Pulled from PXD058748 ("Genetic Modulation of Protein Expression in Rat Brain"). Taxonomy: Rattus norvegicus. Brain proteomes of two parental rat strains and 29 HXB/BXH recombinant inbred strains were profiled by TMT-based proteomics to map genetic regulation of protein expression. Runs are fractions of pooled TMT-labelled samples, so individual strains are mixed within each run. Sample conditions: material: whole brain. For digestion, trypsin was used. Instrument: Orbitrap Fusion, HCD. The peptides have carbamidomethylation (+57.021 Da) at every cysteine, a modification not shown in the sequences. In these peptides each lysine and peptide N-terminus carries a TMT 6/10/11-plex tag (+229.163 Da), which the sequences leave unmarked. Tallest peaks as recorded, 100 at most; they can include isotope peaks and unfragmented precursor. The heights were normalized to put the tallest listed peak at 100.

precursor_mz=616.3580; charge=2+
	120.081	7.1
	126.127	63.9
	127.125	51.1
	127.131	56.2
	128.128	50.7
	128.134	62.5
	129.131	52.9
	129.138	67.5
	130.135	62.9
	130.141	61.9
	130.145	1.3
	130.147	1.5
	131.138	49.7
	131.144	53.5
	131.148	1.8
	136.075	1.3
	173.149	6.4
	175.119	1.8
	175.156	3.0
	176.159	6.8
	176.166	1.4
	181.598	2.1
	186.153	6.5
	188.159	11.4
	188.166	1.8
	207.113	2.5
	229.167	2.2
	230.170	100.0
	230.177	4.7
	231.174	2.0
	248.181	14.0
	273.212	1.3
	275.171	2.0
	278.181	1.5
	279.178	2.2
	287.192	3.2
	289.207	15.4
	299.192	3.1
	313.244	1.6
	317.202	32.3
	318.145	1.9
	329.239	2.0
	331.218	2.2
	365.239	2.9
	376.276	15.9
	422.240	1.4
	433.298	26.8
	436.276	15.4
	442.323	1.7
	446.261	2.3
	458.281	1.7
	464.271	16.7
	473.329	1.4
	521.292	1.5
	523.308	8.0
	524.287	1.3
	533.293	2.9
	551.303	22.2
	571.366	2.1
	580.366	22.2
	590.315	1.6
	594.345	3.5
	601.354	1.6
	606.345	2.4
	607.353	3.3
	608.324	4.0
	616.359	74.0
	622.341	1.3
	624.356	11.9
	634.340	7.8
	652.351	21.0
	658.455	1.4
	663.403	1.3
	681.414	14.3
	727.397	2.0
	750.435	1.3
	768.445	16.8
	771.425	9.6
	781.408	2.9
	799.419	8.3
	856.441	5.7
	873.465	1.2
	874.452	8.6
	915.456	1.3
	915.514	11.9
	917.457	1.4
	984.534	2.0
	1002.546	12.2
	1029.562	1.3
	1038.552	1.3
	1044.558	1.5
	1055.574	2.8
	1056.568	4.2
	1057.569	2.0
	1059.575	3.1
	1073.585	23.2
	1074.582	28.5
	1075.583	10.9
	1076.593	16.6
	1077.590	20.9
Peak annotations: 376.28 y1 +K | 433.30 y2 +G | 580.37 y3 +F | 681.41 y4 +T | 768.45 y5 +S | 915.51 y6 +F | 317.20 b1 +S | 464.27 b2 +F | 551.30 b3 +S | 652.35 b4 +T | 799.42 b5 +F | 856.44 b6 +G | 663.40 y4-H2O | 750.44 y5-H2O | 446.26 b2-H2O | 533.29 b3-H2O | 634.34 b4-H2O | 781.41 b5-H2O | 289.21 a1 | 436.28 a2 | 523.31 a3 | 624.36 a4 | 771.43 a5 | 607.35 precursor-H2O²⁺ | 616.36 precursor²⁺ | 120.08 immonium F | 230.17 intact tag | 126.13 tag reporter | 127.13 tag reporter | 127.13 tag reporter | 128.13 tag reporter | 128.13 tag reporter | 129.13 tag reporter | 129.14 tag reporter | 130.14 tag reporter | 130.14 tag reporter | 130.15 tag reporter | 130.15 tag reporter | 131.14 tag reporter | 131.14 tag reporter | 131.15 tag reporter | 231.17 intact tag+i
Hits: {"SFSTFGK": "99%"}
PTMs: only the fixed ones
Elemental formula: C52[13C]8H92N10[15N]2O15
Theoretical neutral mass: 1230.7014 Da
Intensity explained: 81%
Backbone bonds with an ion: 6 of 6
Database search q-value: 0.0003
Precursor neutral mass: 1230.701 Da